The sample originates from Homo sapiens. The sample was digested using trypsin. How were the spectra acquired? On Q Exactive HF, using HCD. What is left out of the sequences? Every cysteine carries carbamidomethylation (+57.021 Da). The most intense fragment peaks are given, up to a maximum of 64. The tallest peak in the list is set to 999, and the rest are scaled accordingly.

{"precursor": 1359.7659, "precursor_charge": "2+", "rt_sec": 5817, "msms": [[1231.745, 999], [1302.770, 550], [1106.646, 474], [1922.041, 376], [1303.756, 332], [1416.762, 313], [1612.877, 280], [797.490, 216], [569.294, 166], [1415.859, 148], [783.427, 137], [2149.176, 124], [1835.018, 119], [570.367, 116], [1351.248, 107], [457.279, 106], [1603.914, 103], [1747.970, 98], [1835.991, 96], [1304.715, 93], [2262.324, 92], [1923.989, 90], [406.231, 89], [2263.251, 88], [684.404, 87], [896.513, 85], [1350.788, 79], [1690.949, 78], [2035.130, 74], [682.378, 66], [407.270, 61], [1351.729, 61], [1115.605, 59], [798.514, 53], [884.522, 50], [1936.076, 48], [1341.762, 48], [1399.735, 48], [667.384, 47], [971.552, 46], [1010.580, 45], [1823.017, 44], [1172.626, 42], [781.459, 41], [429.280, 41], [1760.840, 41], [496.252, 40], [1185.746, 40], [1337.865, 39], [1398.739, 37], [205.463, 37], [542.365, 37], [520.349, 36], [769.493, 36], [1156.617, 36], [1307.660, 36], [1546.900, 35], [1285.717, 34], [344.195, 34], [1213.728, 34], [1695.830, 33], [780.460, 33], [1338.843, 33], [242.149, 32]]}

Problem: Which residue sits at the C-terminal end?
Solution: K, lysine.

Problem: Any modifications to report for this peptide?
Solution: No.

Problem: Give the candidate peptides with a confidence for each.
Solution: SKGAILNISSGSGMLPVPLLTIYSATK (prob. 0.99)

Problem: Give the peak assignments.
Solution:
406.231 y4
569.294 y5
682.378 y6
783.427 y7
896.513 y8
1106.646 y10
1302.770 y12
1415.859 y13
1546.900 y14
1603.914 y15
1690.949 y16
1747.970 y17
1835.018 y18
1922.041 y19
2035.130 y20
2149.176 y21
344.195 b4
457.279 b5
570.367 b6
684.404 b7
797.490 b8
884.522 b9
971.552 b10
1115.605 b12
1172.626 b13
1416.762 b15
1612.877 b17
1823.017 b19
1936.076 b20
667.384 b7-NH3
780.460 b8-NH3
1010.580 b11-H2O
1398.739 b15-H2O
1399.735 b15-NH3
429.280 a5
542.365 a6
769.493 a8
1351.248 precursor-NH3++
242.149 int GAI
520.349 int PVPLL

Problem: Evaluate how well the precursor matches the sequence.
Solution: The error is +5.0 ppm, given a calculated m/z of 1359.7591.